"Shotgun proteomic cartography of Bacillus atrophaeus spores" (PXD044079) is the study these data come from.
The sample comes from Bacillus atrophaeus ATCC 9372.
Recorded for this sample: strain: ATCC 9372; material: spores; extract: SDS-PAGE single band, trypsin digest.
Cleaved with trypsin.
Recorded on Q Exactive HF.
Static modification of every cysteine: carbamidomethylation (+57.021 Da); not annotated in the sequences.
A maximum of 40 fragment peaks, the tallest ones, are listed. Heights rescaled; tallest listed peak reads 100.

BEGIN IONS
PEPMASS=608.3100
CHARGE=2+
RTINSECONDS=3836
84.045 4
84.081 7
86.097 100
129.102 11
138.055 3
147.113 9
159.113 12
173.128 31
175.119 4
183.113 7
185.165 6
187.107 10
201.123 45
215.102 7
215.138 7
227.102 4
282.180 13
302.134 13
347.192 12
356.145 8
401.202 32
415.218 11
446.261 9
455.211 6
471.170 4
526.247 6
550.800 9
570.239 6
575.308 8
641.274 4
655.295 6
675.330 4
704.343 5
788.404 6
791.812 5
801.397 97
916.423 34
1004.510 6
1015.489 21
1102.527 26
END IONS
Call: ISVDPEEVAEK, confident
Mods: none
Chemical formula: C52H86N12O21
Error: +2.0 ppm
Intensity explained: 90%
Backbone bonds with an ion: 9 of 10
Protein match: NADP-dependent malic enzyme (Conversion of malate into pyruvate) (BATR1942_12395, A0ABN3ZC88)
Fragment matches:
147.113 y1+
347.192 y3+
446.261 y4+
575.308 y5+
704.343 y6+
801.397 y7+
401.202 y7++
916.423 y8+
1015.489 y9+
1102.527 y10+
201.123 b2+
415.218 b4+
129.102 y1-H2O+
183.113 b2-H2O+
282.180 b3-H2O+
173.128 a2+
159.113 int. SV-CO
187.107 int. SV
215.102 int. VD
227.102 int. PE
302.134 int. SVD
356.145 int. PEE
455.211 int. PEEV
471.170 int. DPEE
526.247 int. PEEVA
655.295 int. PEEVAE
84.045 imm. E-H2O
84.081 imm. K-NH3
86.097 imm. L/I